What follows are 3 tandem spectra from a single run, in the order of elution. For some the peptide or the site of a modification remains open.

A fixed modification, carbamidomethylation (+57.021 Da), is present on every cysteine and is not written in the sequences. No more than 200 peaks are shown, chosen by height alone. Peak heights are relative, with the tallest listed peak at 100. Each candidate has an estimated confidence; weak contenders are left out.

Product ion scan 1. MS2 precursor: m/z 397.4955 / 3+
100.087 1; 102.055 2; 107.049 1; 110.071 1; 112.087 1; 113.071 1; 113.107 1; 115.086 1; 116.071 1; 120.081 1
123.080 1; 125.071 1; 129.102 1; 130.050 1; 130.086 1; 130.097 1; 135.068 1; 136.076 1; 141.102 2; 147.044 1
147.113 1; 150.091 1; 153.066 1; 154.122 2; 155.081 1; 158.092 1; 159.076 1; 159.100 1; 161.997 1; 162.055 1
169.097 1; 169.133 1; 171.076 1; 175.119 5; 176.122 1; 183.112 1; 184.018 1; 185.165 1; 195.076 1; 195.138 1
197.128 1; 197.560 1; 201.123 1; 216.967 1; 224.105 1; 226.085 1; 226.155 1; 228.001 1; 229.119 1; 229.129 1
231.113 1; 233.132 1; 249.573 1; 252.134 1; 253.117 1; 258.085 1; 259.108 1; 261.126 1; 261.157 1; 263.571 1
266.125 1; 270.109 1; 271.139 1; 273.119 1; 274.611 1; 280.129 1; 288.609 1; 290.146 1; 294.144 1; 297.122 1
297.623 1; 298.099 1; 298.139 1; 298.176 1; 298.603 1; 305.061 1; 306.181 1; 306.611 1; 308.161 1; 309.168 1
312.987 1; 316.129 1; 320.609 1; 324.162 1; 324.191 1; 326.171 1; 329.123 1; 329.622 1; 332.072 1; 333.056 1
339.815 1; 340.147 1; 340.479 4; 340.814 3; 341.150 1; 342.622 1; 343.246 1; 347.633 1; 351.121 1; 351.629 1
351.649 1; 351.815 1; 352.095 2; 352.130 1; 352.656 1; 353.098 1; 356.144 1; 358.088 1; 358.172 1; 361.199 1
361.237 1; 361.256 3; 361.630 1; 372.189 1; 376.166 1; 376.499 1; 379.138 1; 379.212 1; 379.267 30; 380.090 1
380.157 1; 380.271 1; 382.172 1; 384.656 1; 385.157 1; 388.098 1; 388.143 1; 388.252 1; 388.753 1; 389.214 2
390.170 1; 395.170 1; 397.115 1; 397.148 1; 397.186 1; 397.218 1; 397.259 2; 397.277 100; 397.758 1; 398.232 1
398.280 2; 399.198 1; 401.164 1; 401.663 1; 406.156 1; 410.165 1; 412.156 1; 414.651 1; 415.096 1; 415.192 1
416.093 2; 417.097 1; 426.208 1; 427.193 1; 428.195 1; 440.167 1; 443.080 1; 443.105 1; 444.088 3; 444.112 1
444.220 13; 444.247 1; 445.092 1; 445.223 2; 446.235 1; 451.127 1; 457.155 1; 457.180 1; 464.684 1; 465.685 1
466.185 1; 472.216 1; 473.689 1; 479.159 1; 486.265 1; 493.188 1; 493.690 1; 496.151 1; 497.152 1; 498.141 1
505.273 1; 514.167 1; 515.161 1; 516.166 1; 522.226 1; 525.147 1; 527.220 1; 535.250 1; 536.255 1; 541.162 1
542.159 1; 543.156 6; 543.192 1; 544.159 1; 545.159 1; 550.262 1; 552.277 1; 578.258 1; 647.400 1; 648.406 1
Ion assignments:
- y1, 175.119
- y2, 290.146
- y3, 389.214
- y4, 552.277
- y8(2+), 522.226
- b2, 261.126
- b3, 443.080
- y1-NH3, 158.092
- y2-NH3, 273.119
- y3-NH3, 372.189
- y4-NH3, 535.250
- b2-CH4SO, 197.128
- a2, 233.132
- immonium R-NH3, 112.087
- immonium Y, 136.076
- y1 isotope, 176.122
- y4-NH3 isotope, 536.255
First choice: M[+15.9949]LEVPYVDR with an iron(III) ion in place of three protons (+52.911 Da) (unlocalised)
Probability correct: 0.40

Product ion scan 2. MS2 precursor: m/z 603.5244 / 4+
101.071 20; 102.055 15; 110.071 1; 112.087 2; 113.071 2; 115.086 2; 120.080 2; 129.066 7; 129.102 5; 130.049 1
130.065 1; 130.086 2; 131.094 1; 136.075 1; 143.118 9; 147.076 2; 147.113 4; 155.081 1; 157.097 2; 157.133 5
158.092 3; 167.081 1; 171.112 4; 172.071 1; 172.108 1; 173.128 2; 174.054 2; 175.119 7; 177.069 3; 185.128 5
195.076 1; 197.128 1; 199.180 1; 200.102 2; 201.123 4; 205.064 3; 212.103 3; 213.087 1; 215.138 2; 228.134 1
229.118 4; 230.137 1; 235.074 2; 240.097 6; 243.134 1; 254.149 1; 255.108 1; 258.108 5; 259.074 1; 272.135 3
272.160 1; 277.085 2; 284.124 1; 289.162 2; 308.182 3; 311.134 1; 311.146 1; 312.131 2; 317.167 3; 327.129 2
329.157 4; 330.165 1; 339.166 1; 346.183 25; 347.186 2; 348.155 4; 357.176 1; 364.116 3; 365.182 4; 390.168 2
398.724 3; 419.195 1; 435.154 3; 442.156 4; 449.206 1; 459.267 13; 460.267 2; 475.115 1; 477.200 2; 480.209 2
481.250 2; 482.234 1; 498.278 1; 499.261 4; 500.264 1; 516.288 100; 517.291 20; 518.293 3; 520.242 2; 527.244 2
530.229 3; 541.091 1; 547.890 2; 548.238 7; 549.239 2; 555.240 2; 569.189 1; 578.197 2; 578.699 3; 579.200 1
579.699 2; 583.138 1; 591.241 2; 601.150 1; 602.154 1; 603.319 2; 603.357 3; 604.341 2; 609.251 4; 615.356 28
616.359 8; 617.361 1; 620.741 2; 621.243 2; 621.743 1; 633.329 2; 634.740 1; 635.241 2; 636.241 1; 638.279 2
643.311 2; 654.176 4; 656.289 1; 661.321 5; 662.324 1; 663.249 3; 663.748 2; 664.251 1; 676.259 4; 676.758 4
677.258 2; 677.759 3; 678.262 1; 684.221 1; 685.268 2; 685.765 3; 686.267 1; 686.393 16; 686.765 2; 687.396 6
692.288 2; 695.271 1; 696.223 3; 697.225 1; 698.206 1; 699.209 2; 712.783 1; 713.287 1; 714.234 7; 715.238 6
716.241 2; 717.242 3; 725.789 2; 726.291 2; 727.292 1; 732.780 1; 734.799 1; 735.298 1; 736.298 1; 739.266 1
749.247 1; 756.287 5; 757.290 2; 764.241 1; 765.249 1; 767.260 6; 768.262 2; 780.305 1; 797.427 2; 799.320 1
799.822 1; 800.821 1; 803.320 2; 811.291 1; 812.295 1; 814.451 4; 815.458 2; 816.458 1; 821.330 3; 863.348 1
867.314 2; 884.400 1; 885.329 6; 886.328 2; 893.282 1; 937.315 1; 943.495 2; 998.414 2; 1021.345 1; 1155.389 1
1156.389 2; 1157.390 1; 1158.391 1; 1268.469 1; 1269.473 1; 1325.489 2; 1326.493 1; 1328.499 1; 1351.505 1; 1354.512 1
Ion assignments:
- y1, 175.119
- y2, 289.162
- y3, 346.183
- y4, 459.267
- y4(2+), 230.137
- y5, 516.288
- y6, 615.356
- y6(2+), 308.182
- y7, 686.393
- y8, 814.451
- y9, 943.495
- b2, 185.128
- b3, 272.160
- b4, 419.195
- b5, 601.150
- b6, 714.234
- b7, 811.291
- b10, 1155.389
- b11, 1268.469
- y1-NH3, 158.092
- y2-NH3, 272.135
- y3-NH3, 329.157
- y5-NH3, 499.261
- y8-NH3, 797.427
- b3-H2O, 254.149
- b5-H2O, 583.138
- b6-H2O, 696.223
- b12-H2O, 1351.505
- a2, 157.133
- VG-CO internal, 129.102
- AV-CO internal, 143.118
- VG internal, 157.097
- AV internal, 171.112
- GN internal, 172.071
- QA-CO internal, 172.108
- TV-CO internal, 173.128
- IT-H2O internal, 197.128
- QA internal, 200.102
- TV internal, 201.123
- PN internal, 212.103
- IT internal, 215.138
- AVG internal, 228.134
- DI internal, 229.118
- SM[+15.9949] internal, 235.074
- EQ-H2O internal, 240.097
- EQ internal, 258.108
- PND internal, 327.129
- DIT internal, 330.165
- VEQ-H2O internal, 339.166
- VEQ internal, 357.176
- PNDD internal, 442.156
- PNDDI internal, 555.240
- PNDDIT internal, 656.289
- immonium Q, 101.071
- immonium E, 102.055
- immonium R-NH3, 112.087
- y3 isotope, 347.186
- y4 isotope, 460.267
- y5-NH3 isotope, 500.264
- y5 isotope, 517.291
- y5 2nd isotope, 518.293
- b5 isotope, 602.154
- y6 isotope, 616.359
- y6 2nd isotope, 617.361
- y7 isotope, 687.396
- b6-H2O isotope, 697.225
- b6 isotope, 715.238
- b6 2nd isotope, 716.241
- b7 isotope, 812.295
- y8 isotope, 815.458
- y8 2nd isotope, 816.458
- b10 isotope, 1156.389
- b10 2nd isotope, 1157.390
- b10 3rd isotope, 1158.391
- b11 isotope, 1269.473
First choice: IASM[+15.9949]EIPNDDITVEQAVGLGNR with an iron(III) ion in place of three protons (+52.911 Da); the site is not settled
Probability correct: 0.90
Source protein: Leukemia inhibitory factor receptor (Lifr, P42703); Location: 616-637

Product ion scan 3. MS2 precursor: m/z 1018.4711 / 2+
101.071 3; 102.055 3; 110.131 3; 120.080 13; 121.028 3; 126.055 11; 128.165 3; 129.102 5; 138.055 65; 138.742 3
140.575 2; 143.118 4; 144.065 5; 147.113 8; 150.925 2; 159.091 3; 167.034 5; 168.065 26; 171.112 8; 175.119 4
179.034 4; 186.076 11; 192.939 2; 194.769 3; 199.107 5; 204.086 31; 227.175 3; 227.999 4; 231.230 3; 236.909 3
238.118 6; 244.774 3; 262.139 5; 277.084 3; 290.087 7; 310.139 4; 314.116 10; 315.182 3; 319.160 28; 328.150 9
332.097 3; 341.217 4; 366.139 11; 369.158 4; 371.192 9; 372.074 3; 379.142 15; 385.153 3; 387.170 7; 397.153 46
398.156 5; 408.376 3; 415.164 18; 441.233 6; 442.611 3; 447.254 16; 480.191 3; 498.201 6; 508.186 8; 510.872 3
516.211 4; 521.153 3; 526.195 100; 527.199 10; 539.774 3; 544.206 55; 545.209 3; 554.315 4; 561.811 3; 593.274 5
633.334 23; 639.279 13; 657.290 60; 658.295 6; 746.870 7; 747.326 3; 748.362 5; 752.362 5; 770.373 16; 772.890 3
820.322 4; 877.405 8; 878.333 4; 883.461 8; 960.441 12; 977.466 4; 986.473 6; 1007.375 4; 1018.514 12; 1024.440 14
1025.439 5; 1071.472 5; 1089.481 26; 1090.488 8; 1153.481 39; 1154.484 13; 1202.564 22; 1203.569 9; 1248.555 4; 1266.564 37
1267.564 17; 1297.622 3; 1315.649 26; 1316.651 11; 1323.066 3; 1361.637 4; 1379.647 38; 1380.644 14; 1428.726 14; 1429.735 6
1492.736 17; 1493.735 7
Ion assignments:
- y1, 147.113
- y2, 262.139
- y3, 319.160
- y4, 447.254
- y5, 633.334
- y6, 748.362
- y7, 877.405
- y8, 1024.440
- y9, 1153.481
- y10, 1266.564
- y11, 1379.647
- y12, 1492.736
- y12(2+), 746.870
- b3, 314.116
- b4, 415.164
- b5, 544.206
- b6, 657.290
- b7, 770.373
- b8, 883.461
- y1-H2O, 129.102
- y8-CH4SO, 960.441
- y9-CH4SO, 1089.481
- y10-CH4SO, 1202.564
- y10-H2O, 1248.555
- y11-CH4SO, 1315.649
- y11-H2O, 1361.637
- y12-CH4SO, 1428.726
- b4-H2O, 397.153
- b5-H2O, 526.195
- b6-H2O, 639.279
- b7-H2O, 752.362
- a4, 387.170
- a5, 516.211
- precursor-CH4SO(2+), 986.473
- PT-CO internal, 171.112
- PT internal, 199.107
- LL internal, 227.175
- EM[+15.9949] internal, 277.084
- PTE-H2O internal, 310.139
- WK internal, 315.182
- PTE internal, 328.150
- PTEL internal, 441.233
- EM[+15.9949]ED internal, 521.153
- PTELL internal, 554.315
- immonium E, 102.055
- immonium W, 159.091
- b4-H2O isotope, 398.156
- b5-H2O isotope, 527.199
- b5 isotope, 545.209
- b6 isotope, 658.295
- y8 isotope, 1025.439
- y9-CH4SO isotope, 1090.488
- y9 isotope, 1154.484
- y10-CH4SO isotope, 1203.569
- y10 isotope, 1267.564
- y11-CH4SO isotope, 1316.651
- y11 isotope, 1380.644
- y12-CH4SO isotope, 1429.735
- y12 isotope, 1493.735
First choice: [+27.9949]-MGPTELLIEM[+15.9949]EDWKGDK
Probability correct: 0.90
Source protein: Fibrinogen beta chain (Fgb, Q8K0E8); Location: 325-341; Residues whose order the peaks leave open: M1-P3

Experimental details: Species of origin: Mus musculus. Aged female mice were fed a high-fat diet with angiotensin II infusion to model HFpEF, then treated with semaglutide, vehicle or pair feeding, and compared with chow controls. Left ventricle and plasma proteomes were measured. Conditions of this sample: material: blood plasma. Proteins were proteolysed with trypsin. Fragmentation by HCD.